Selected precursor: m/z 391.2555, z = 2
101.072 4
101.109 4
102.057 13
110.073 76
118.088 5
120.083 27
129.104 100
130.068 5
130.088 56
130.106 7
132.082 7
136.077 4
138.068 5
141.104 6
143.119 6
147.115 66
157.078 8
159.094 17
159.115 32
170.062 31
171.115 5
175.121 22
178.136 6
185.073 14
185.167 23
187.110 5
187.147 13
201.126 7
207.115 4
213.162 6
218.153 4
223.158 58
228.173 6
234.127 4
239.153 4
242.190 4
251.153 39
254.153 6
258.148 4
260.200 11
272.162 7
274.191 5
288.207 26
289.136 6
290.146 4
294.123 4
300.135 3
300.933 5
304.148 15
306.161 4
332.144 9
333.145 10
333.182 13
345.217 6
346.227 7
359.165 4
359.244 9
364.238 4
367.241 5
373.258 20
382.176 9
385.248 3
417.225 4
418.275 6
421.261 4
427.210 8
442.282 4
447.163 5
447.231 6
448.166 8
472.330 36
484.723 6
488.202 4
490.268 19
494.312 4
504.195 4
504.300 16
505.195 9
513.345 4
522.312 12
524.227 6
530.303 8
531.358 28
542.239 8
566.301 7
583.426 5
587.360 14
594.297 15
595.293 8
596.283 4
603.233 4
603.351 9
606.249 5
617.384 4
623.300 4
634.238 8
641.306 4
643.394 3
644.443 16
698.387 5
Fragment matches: K immonium at 101.109, H immonium at 110.073, y1-H2O at 129.104, y1-NH3 at 130.088, y1-H2O M+1 at 130.106, y1 at 147.115, y4-NH3^2 at 201.126, a2 at 223.158, y2-H2O at 242.190, b2 at 251.153, int LGT-H2O at 254.153, y2 at 260.200, int LGT at 272.162, b3-H2O at 346.227, b3 at 364.238, int ILGT at 385.248, y4 at 418.275, b4 at 421.261, a5 at 494.312, b5-H2O at 504.300, y5-H2O at 513.345, b5 at 522.312, y5 at 531.358, b6-H2O at 617.384, y6 at 644.443
Assignment: HILGTLK, 99%
PTMs: none; Calculated mass: 780.4858 Da; Error: +13.6 ppm; Share of listed intensity explained: 45%; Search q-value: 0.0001; Observed mass: 780.496 Da

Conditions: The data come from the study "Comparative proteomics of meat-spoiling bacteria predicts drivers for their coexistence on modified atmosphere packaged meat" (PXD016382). Digested with trypsin. For these measurements the instrument was Q Exactive HF-X and fragmentation was done by HCD.